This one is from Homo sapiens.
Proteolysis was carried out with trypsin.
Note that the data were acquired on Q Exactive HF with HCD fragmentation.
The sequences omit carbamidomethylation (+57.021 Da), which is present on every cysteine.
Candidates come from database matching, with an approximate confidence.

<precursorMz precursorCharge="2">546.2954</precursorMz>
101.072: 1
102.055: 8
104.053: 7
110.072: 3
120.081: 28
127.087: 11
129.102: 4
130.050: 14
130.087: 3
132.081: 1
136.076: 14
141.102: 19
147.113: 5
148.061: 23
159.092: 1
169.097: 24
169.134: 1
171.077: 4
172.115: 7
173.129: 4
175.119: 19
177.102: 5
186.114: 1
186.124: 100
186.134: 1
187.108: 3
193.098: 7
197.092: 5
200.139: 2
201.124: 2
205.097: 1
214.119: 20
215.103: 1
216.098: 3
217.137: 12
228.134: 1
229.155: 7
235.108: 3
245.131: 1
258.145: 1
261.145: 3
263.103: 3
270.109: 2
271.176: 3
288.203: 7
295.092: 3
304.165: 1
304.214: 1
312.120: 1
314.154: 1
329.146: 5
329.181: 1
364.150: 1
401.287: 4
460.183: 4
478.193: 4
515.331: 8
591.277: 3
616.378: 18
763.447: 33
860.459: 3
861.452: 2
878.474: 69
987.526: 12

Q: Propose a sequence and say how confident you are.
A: {"NVDFTNIIR": 0.99}

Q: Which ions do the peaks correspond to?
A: y1 at 175.119 | y2 at 288.203 | y3 at 401.287 | y4 at 515.331 | y5 at 616.378 | y6 at 763.447 | y7 at 878.474 | b2 at 214.119 | b3 at 329.146 | y2-NH3 at 271.176 | y7-H2O at 860.459 | y7-NH3 at 861.452 | b2-NH3 at 197.092 | b3-NH3 at 312.120 | a2 at 186.124 | int VD-CO at 187.108 | int NI-CO at 200.139 | int VD at 215.103 | int TN at 216.098 | int NI at 228.134 | int DF-CO at 235.108 | int DF at 263.103 | int TNI at 329.181 | int DFT at 364.150 | int DFTN at 478.193 | F immonium at 120.081

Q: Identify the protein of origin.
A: Tight junction protein 1 (TJP1, Q07157), residues 472 to 480.